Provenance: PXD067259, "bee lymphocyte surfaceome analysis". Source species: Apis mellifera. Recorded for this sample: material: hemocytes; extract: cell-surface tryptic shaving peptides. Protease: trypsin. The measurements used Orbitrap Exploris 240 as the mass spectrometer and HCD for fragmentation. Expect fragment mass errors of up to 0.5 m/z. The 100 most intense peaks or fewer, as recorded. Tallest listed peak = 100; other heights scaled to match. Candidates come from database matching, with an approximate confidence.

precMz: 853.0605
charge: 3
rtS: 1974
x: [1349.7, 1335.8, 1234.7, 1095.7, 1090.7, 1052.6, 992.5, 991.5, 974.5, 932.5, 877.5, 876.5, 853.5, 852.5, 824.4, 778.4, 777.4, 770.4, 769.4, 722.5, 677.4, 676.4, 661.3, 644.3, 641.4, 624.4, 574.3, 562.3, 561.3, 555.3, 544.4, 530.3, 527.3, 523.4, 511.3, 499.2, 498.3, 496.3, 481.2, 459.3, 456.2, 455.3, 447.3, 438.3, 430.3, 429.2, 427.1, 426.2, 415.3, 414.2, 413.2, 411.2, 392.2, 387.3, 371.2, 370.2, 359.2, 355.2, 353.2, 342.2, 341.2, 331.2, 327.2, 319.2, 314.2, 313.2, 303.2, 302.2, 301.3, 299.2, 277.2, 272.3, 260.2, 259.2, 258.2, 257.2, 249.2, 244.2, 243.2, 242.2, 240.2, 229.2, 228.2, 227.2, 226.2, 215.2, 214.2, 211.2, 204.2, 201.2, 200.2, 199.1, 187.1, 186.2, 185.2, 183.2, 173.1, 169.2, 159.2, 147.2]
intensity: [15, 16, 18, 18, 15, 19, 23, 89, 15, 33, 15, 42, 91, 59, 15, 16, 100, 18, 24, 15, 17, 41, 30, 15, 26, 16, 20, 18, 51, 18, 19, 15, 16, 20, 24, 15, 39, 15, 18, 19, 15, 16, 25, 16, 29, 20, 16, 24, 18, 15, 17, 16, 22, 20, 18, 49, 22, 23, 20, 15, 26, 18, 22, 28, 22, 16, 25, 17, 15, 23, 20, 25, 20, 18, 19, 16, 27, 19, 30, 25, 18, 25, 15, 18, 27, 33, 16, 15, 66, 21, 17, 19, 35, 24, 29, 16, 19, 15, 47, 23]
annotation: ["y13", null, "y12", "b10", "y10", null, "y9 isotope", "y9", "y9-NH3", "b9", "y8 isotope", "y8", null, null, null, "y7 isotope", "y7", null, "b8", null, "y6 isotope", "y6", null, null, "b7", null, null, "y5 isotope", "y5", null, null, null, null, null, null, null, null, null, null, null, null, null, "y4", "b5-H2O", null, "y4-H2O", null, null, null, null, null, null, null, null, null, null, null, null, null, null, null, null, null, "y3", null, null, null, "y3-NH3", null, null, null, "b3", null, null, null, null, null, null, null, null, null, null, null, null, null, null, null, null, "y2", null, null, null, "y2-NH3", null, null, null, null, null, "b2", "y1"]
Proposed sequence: TGLPSGQQYYLDGSVDVTDNQDGK
Confidence: almost certain, 99%
Modified residues: none; Molecular formula: C108H165N29O43; Monoisotopic mass: 2556.1616 Da; Bonds covered: 18 of 23; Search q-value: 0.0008; Protein match: Apolipophorins (LOC408961, A0A7M7SQ18); Protein positions: 1108-1131; Taxon: Apis mellifera; Neutral mass: 2556.160 Da; Stretches of unproven order: T1-G2, P4-Q7, G13-S14